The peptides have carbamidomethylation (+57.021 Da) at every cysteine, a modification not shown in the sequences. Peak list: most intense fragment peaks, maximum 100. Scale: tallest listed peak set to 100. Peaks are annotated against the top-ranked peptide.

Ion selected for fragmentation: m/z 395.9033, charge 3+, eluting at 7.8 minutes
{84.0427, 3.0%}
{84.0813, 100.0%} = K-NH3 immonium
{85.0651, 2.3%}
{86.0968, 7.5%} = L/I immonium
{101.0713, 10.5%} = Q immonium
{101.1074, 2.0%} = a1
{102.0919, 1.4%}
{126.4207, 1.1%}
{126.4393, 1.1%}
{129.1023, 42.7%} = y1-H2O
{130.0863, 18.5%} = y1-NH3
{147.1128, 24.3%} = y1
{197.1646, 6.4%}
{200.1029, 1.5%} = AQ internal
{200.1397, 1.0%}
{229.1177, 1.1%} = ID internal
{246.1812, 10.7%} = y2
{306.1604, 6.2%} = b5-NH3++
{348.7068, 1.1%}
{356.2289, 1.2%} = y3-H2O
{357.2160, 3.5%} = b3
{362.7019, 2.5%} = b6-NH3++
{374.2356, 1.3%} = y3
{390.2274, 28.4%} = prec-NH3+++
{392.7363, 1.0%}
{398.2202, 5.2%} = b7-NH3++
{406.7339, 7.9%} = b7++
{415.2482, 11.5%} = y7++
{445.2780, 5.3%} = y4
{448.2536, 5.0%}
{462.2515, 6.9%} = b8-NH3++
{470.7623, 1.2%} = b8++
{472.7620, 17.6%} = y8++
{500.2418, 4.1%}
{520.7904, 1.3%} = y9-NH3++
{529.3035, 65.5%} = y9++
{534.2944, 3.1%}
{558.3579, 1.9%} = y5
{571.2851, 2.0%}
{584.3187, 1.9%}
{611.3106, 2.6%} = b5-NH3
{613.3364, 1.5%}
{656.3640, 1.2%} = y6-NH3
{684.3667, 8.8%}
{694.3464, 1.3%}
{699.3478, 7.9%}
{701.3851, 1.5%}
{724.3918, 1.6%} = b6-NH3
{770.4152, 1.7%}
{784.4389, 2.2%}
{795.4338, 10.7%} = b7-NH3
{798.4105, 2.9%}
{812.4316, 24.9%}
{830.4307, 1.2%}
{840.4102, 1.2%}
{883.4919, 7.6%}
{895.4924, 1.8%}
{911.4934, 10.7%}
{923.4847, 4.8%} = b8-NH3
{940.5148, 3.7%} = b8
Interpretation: KIDRDIAQVK
Confidence: firm, 99%
PTMs: none | Theoretical neutral mass: 1184.6877 Da | Precursor mass error: +0.3 ppm | Intensity explained: 79% | Species: Sordaria macrospora | Stretches of unproven order: R4-D5

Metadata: Sample: Sordaria macrospora. The sample: strain: R19027 (wild type); genotype: wild type; genome: PRJNA391581; material: mycelium; time: 7 days; medium: BMM liquid medium; method: trypsin digestion, pH 8. Digested with trypsin.